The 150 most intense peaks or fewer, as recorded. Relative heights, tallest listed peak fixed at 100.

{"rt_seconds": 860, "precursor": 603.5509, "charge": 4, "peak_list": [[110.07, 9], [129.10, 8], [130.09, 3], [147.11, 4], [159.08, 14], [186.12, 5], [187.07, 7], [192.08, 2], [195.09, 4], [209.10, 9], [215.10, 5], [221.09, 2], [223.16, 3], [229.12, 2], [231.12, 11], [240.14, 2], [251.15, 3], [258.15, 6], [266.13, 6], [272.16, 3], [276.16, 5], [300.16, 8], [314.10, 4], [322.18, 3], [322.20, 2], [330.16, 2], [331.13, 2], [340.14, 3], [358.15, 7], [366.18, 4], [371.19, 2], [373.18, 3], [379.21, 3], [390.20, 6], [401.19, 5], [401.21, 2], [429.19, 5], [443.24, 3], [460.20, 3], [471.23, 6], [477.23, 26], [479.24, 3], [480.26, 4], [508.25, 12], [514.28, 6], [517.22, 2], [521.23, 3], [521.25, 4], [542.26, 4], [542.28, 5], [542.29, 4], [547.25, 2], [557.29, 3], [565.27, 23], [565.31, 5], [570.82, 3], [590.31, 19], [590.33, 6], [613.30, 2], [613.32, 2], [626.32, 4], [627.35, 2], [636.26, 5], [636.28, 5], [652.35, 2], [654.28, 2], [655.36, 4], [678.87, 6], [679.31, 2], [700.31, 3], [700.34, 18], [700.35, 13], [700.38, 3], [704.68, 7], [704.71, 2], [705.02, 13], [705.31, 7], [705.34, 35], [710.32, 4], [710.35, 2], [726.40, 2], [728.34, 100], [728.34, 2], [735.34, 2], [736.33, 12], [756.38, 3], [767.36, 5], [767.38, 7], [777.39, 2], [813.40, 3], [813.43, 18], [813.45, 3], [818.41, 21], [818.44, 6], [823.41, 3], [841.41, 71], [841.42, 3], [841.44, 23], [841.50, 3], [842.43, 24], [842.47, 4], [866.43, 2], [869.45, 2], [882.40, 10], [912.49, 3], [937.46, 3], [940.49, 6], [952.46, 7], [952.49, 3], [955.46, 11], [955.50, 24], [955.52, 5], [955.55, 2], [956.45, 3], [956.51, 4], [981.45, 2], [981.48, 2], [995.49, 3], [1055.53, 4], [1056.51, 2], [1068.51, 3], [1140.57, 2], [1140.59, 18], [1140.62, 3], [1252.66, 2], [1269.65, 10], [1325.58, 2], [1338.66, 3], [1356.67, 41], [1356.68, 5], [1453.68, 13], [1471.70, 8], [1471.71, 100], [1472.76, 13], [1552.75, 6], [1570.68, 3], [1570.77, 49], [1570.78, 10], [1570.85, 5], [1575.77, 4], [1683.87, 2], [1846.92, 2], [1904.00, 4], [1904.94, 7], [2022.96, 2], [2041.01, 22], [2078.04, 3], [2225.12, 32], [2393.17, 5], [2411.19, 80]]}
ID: DAIAHGYIVDSEGKHIDISNEK (prob. 99%)
Mods: none
Chemical formula: C104H163N29O37
Mass error: -0.8 ppm
Bonds covered: 19 of 21
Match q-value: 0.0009
Peaks accounted for: [(147.11, "y1 +K"), (276.16, "y2 +E"), (390.20, "y3 +N"), (477.23, "y4 +S"), (590.31, "y5 +I"), (705.34, "y6 +D"), (955.50, "y8 +HI"), (542.29, "y9++ +K"), (1140.59, "y10 +G"), (1269.65, "y11 +E"), (1356.67, "y12 +S"), (1471.70, "y13 +D"), (1570.77, "y14 +V"), (1683.87, "y15 +I"), (842.43, "y15++"), (1846.92, "y16 +Y"), (952.46, "y17++ +G"), (2041.01, "y18 +H"), (1056.51, "y19++ +A"), (704.68, "y19+++"), (2225.12, "y20 +I"), (187.07, "b2 +DA"), (300.16, "b3 +I"), (371.19, "b4 +A"), (508.25, "b5 +H"), (565.27, "b6 +G"), (728.34, "b7 +Y"), (841.42, "b8 +I"), (940.49, "b9 +V"), (1055.53, "b10 +D"), (1068.51, "b20++"), (129.10, "y1-H2O"), (130.09, "y1-NH3"), (258.15, "y2-H2O"), (373.18, "y3-NH3"), (460.20, "y4-NH3"), (401.21, "y7-NH3++"), (937.46, "y8-H2O"), (626.32, "y11-H2O++"), (1338.66, "y12-H2O"), (1453.68, "y13-H2O"), (1552.75, "y14-H2O"), (777.39, "y14-NH3++"), (2022.96, "y18-H2O"), (547.25, "b6-H2O"), (710.32, "b7-H2O"), (823.41, "b8-H2O"), (1575.77, "b15-H2O"), (159.08, "a2"), (272.16, "a3"), (480.26, "a5"), (700.34, "a7"), (813.43, "a8"), (912.49, "a9"), (2411.19, "prec"), (186.12, "internal GK"), (195.09, "internal HG"), (209.10, "internal AH"), (215.10, "internal VD"), (221.09, "internal GY"), (229.12, "internal ID"), (251.15, "internal HI"), (266.13, "internal AHG"), (331.13, "internal SNE"), (358.15, "internal HGY"), (429.19, "internal AHGY"), (471.23, "internal HGYI"), (110.07, "immonium H")]

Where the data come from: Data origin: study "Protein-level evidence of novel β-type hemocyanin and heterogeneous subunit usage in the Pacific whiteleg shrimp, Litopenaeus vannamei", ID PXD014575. Species of origin: Penaeus vannamei. Sample details: material: hemolymph. Digestion: trypsin. MS used: TripleTOF 5600.